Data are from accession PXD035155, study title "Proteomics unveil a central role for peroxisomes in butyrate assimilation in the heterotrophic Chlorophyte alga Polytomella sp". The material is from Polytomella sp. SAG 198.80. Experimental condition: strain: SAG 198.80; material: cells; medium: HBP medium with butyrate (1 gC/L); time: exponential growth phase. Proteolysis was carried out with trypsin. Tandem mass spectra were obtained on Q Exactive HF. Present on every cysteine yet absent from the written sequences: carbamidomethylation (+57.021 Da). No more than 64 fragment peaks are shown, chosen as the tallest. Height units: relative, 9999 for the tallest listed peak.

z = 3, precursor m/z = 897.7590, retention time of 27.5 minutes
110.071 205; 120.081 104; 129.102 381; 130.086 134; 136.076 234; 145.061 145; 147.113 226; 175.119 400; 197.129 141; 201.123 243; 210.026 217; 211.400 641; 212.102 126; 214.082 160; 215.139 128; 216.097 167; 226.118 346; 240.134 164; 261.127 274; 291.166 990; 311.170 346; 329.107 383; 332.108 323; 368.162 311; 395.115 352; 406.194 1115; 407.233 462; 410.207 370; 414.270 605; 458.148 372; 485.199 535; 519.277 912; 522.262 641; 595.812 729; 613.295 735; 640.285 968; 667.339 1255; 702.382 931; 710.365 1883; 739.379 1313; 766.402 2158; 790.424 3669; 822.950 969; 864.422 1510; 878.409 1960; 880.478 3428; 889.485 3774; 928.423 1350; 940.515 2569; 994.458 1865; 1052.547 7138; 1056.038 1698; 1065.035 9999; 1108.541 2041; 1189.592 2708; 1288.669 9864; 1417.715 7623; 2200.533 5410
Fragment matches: 147.113 -> y1+ +K, 291.166 -> y3+ +GS, 406.194 -> y4+ +D, 519.277 -> y5+ +L, 790.424 -> y8+ +GTL, 889.485 -> y9+ +V, 1052.547 -> y10+ +Y, 1189.592 -> y11+ +H, 1288.669 -> y12+ +V, 1417.715 -> y13+ +E, 822.950 -> y15++ +KV, 880.478 -> y16++ +D, 1065.035 -> y20++, 1108.541 -> y21++ +S, 145.061 -> b2+ +GS, 129.102 -> y1-H2O+, 130.086 -> y1-NH3+, 1056.038 -> y20-H2O++, 214.082 -> b3-H2O+, 329.107 -> b4-H2O+, 458.148 -> b5-H2O+, 197.129 -> int(TL-H2O), 215.139 -> int(TL), 216.097 -> int(QS), 226.118 -> int(PQ), 332.108 -> int(SDE), 485.199 -> int(PQSGD), 613.295 -> int(PQSGDK), 110.071 -> imm(H), 136.076 -> imm(Y)
Best match: GSSDESPQSGDKVEVHYVGTLLDGSK
Certainty: 0.99
Next best: none in contention
Mods: none | Elemental formula: C113H179N31O45 | Monoisotopic mass: 2690.2671 Da | Precursor error: -4.4 ppm | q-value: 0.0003 | Precursor neutral mass: 2690.255 Da | Residues whose order the peaks leave open: G1-S2, S3-E5, P7-G10, K12-V13, G19-L21, G24-S25